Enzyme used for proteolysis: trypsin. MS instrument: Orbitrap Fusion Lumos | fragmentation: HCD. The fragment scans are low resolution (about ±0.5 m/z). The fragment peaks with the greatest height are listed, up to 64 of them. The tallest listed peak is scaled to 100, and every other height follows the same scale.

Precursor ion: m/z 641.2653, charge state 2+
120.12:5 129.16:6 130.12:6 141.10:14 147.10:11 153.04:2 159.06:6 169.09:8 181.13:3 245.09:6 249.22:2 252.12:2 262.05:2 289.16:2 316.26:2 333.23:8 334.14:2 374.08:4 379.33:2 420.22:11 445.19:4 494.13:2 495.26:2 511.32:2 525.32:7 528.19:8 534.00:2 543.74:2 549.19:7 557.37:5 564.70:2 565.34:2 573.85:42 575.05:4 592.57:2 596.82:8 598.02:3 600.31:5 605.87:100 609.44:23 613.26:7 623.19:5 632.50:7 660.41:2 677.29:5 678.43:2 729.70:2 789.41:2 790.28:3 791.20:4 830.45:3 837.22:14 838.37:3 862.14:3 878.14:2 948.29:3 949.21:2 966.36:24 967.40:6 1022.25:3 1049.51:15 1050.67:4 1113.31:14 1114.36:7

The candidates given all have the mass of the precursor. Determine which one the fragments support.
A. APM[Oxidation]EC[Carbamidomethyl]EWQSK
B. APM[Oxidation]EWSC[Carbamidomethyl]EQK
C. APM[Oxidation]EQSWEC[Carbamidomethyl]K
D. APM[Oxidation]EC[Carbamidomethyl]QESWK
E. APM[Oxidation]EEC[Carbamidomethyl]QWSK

It is D, APM[Oxidation]EC[Carbamidomethyl]QESWK. Series b and y, matched ions: 10 for A, 11 for B, 10 for C, 15 for D and 12 for E.

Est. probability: 99%
Identified fragments: {"y9++": 605.87, "y7": 966.36, "a2": 141.10, "y8": 1113.31, "y6": 837.22, "y1": 147.10, "y3": 420.22, "y2": 333.23, "b2": 169.09, "y8 iso1": 1114.36, "y4": 549.19, "imm W": 159.06, "y1-H2O": 129.16, "y7 iso1": 967.40, "y8++": 557.37, "y5": 677.29, "b4": 445.19, "y6 iso1": 838.37, "y7-H2O": 948.29, "b7": 862.14, "y5 iso1": 678.43}